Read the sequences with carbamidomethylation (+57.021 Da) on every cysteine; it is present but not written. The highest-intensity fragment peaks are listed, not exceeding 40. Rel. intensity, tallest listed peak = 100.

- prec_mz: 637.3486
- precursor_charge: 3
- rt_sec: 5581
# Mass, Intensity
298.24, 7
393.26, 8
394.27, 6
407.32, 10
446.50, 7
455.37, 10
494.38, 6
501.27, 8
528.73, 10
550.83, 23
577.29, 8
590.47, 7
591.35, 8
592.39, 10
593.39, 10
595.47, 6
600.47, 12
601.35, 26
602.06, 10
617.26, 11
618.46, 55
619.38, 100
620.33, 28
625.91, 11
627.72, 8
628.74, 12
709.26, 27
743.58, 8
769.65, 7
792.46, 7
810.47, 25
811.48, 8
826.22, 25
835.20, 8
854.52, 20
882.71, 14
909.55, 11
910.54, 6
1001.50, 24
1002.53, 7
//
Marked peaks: {"407.32": "y3", "595.47": "y5", "298.24": "y5++", "810.47": "y7", "909.55": "y8", "455.37": "y8++", "528.73": "y9++", "835.20": "y15++", "854.52": "b8", "1001.50": "b9", "501.27": "b9++", "550.83": "b10++", "601.35": "b11++", "882.71": "b16++", "792.46": "y7-H2O", "446.50": "y8-H2O++", "769.65": "y14-H2O++", "592.39": "b11-H2O++", "743.58": "b14-H2O++", "709.26": "b13++ or y6", "826.22": "b15++ or y15-H2O++", "811.48": "y7 13C", "910.54": "y8 13C", "1002.53": "b9 13C"}
Putative peptide: IQLVGDDLFVTNTSFLK
Assignment confidence: 99%
Not ruled out: none
Explained intensity: 51%
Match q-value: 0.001
Organism: Borreliella burgdorferi
Neutral mass: 1909.024 Da
Stretches of unproven order: I1-Q2, L3-L8, T13-S14, F15-L16

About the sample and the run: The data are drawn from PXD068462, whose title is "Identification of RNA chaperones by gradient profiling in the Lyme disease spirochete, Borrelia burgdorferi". Species: Borreliella burgdorferi. Sample details: run type: fraction series; strain: B31-5A4; material: cell lysate; medium: BSK-II medium; extract: glycerol gradient 10-40% fraction; fraction: fraction 5. Peptides were generated by digestion with trypsin. Spectra were recorded on LTQ Orbitrap Velos using CID fragmentation. Fragment tolerance: 0.5 m/z.